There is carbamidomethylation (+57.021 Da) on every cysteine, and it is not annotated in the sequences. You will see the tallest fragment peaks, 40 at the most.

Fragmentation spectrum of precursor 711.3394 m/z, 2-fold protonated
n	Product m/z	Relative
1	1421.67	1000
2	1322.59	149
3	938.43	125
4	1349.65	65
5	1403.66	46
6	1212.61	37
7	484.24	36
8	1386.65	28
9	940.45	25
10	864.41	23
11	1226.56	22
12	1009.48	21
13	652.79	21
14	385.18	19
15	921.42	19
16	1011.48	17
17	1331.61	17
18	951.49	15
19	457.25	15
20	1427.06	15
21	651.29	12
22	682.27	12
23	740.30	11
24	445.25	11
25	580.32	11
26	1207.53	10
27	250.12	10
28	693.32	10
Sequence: VPSEAPTFSEAMR - 70%
Measured neutral mass: 1420.664 Da
Identified fragments:
y8	938.43
y9	1009.48
y12	1322.59
b5	484.24
y8-NH3	921.42
y11-H2O	1207.53
y12-H2O++	652.79
prec	1421.67

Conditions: The sample was taken from Periconia digitata. enzyme=trypsin. Tandem mass spectra were obtained on timsTOF Pro.